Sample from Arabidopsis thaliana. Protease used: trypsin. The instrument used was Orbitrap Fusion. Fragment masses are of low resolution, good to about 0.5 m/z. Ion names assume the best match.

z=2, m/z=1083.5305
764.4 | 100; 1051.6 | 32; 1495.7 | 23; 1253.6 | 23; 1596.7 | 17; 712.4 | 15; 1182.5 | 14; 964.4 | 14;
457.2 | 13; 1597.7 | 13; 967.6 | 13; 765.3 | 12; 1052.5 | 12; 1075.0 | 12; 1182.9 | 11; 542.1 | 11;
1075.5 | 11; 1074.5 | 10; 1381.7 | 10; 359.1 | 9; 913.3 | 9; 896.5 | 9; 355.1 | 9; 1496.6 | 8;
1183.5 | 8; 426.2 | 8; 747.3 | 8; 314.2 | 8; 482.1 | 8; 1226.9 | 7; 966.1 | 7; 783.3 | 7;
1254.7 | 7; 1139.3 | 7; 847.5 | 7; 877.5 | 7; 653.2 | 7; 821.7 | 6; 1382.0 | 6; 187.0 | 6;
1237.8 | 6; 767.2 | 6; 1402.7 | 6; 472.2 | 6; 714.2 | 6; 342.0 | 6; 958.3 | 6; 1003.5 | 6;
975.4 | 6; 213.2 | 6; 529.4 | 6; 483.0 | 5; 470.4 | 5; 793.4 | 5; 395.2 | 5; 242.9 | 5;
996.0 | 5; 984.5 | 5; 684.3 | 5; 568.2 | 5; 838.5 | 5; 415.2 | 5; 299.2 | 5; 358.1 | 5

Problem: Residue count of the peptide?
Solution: 21 residues long.

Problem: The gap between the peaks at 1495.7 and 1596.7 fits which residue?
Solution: Spacing 101.0 -> threonine (T), residue mass 101.0.

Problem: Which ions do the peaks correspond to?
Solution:
213.2  b2
314.2  a3
395.2  y3
457.2  b4
482.1  y4
653.2  b6-H2O
747.3  y8-NH3
764.4  y8
765.3  y8 13C
877.5  y9
896.5  b8-NH3
913.3  b8 or y18 2+
964.4  y10
967.6  b9-NH3
984.5  b9
1051.6  y11
1052.5  y11 13C
1074.5  parent-H2O 2+
1182.5  y12
1253.6  y13
1254.7  y13 13C
1381.7  y14
1402.7  b13
1495.7  y15
1496.6  y15 13C
1596.7  y16
1597.7  y16 13C

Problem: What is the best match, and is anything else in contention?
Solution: VLEDITNQAMSSLPGGASGRY [99%]

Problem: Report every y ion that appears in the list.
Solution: y3, y4, y8, y9, y10, y11, y12, y13, y14, y15 and y16.

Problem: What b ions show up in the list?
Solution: b2, b4, b9 and b13.

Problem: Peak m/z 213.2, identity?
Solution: At m/z 213.2 the ion is b2, which denotes the first 2 residues (VL), charge 1+.